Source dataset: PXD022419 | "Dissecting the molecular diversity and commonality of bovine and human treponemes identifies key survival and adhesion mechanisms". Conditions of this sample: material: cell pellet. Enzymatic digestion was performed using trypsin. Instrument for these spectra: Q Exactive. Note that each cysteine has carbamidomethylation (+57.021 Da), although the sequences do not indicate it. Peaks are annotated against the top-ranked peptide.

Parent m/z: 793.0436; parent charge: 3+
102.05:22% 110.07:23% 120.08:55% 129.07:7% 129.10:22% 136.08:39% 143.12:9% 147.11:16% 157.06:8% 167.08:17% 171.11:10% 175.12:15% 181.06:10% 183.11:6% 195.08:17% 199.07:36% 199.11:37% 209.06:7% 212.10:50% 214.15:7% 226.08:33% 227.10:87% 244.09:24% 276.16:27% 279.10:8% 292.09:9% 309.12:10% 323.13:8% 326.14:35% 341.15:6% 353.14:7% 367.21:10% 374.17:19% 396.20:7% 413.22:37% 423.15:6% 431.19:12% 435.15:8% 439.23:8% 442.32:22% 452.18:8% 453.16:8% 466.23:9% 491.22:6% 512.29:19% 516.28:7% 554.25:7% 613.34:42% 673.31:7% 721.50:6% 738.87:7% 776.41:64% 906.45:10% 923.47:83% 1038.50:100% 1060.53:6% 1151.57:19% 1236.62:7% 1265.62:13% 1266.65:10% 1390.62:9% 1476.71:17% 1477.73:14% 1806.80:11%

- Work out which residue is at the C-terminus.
  That is arginine (R).

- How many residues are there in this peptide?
  20 residues in total.

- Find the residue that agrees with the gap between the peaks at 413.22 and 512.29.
  The difference is 99.07, which corresponds to valine (V), residue mass 99.07.

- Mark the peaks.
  [(1038.50, "y8"), (227.10, "int(PE)"), (923.47, "y7"), (776.41, "y6"), (120.08, "Imm-F"), (212.10, "int(NP)"), (613.34, "y5"), (136.08, "Imm-Y"), (199.11, "int(PE-CO)"), (413.22, "y3"), (326.14, "int(NPN)"), (226.08, "b2-H2O"), (276.16, "y2"), (244.09, "b2"), (110.07, "Imm-H"), (102.05, "a1"), (512.29, "y4"), (374.17, "int(PEF)"), (1151.57, "y9"), (1476.71, "y12"), (175.12, "y1"), (1265.62, "y10"), (431.19, "int(PEFG)"), (171.11, "int(GI)"), (906.45, "y7-NH3"), (143.12, "int(GI-CO)"), (323.13, "b3-H2O"), (439.23, "int(INPN)"), (453.16, "b4-NH3"), (452.18, "b4-H2O"), (554.25, "int(PNNID)"), (396.20, "y3-NH3"), (738.87, "y12 2+"), (341.15, "b3")]

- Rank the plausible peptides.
  ENPEFGINPNNIDFYTVHTR
Certainty: 0.99